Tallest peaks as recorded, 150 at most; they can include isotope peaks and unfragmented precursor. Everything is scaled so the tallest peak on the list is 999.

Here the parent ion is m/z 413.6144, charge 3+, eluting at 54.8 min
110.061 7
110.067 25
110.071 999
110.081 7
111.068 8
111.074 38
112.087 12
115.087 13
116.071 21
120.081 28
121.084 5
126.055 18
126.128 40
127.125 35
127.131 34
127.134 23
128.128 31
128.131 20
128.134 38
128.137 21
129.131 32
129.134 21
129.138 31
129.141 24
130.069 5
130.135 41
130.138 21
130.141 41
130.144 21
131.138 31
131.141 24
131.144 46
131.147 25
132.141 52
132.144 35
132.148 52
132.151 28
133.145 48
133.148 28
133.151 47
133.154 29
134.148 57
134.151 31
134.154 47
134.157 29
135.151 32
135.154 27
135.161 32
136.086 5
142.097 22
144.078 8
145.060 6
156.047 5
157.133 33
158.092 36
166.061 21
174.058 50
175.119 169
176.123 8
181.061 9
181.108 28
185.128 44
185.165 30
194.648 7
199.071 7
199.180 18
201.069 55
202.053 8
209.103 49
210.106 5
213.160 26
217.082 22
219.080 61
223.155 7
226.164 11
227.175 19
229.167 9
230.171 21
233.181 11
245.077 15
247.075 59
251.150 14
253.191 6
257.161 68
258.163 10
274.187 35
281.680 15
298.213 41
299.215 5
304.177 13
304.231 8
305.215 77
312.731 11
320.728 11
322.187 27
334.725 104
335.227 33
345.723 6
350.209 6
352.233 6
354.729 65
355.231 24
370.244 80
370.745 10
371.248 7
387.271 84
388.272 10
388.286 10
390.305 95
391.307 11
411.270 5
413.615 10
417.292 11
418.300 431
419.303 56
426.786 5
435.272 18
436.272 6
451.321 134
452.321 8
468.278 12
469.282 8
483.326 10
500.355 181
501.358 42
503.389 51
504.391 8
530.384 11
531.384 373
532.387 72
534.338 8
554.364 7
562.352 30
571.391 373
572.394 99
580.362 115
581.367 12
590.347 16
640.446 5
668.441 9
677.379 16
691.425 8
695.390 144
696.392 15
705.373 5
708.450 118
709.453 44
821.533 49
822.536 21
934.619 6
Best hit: [+304.2071]-LIHAILVR
Estimated confidence: 0.99
Alternative assignments: n/a
Elemental formula: C52[13C]7H104N14[15N]2O12; Bond coverage: 7 of 7; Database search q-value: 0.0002; Source protein: Microtubule cross-linking factor 2 (MTCL2, O94964); Protein positions: 709-716; Precursor neutral mass: 1237.821 Da
Matched peaks:
- y1, 175.119
- y2, 274.187
- y3, 387.271
- y4, 500.355
- y5, 571.391
- y6, 708.450
- y6(2+), 354.729
- y7, 821.533
- y7(2+), 411.270
- b1, 418.300
- b2, 531.384
- b3, 668.441
- b3(2+), 334.725
- b4(2+), 370.244
- b5(2+), 426.786
- b6(2+), 483.326
- y1-17, 158.092
- y2-17, 257.161
- y5-17, 554.364
- y6-17, 691.425
- a1, 390.305
- a2, 503.389
- a3, 640.446
- parent(3+), 413.615
- internal AI-28, 157.133
- internal HA-28, 181.108
- internal AI, 185.128
- internal LV-28, 185.165
- internal IL-28, 199.180
- internal HA, 209.103
- internal LV, 213.160
- internal IH-28, 223.155
- internal IL, 227.175
- internal IH, 251.150
- internal AIL, 298.213
- internal IHA, 322.187
- internal IHAI, 435.272
- immonium H, 110.071
- immonium R-17, 112.087
- tag ion, 305.215
- reporter ion, 126.128
- reporter ion, 127.125
- reporter ion, 127.131
- reporter ion, 127.134
- reporter ion, 128.128
- reporter ion, 128.131
- reporter ion, 128.134
- reporter ion, 128.137
- reporter ion, 129.131
- reporter ion, 129.134
- reporter ion, 129.138
- reporter ion, 129.141
- reporter ion, 130.135
- reporter ion, 130.138
- reporter ion, 130.141
- reporter ion, 130.144
- reporter ion, 131.138
- reporter ion, 131.141
- reporter ion, 131.144
- reporter ion, 131.147
- reporter ion, 132.141
- reporter ion, 132.144
- reporter ion, 132.148
- reporter ion, 132.151
- reporter ion, 133.145
- reporter ion, 133.148
- reporter ion, 133.151
- reporter ion, 133.154
- reporter ion, 134.148
- reporter ion, 134.151
- reporter ion, 134.154
- reporter ion, 134.157
- reporter ion, 135.151
- reporter ion, 135.154
- reporter ion, 135.161
- immonium H 13C, 111.074
- y1 13C, 176.123
- internal HA 13C, 210.106
- y2-17 13C, 258.163
- internal AIL 13C, 299.215
- b3(2+) 13C, 335.227
- y6(2+) 13C, 355.231
- b4(2+) 13C, 370.745
- b4(2+) 13C2, 371.248
- y3 13C, 388.272
- a1 13C, 391.307
- b1 13C, 419.303
- internal IHAI 13C, 436.272
- y4 13C, 501.358
- a2 13C, 504.391
- b2 13C, 532.387
- y5 13C, 572.394
- y6 13C, 709.453
- y7 13C, 822.536

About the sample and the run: The sample comes from Homo sapiens. Sample conditions: material: cells. The enzyme used for digestion was trypsin. The spectra were recorded with HCD fragmentation.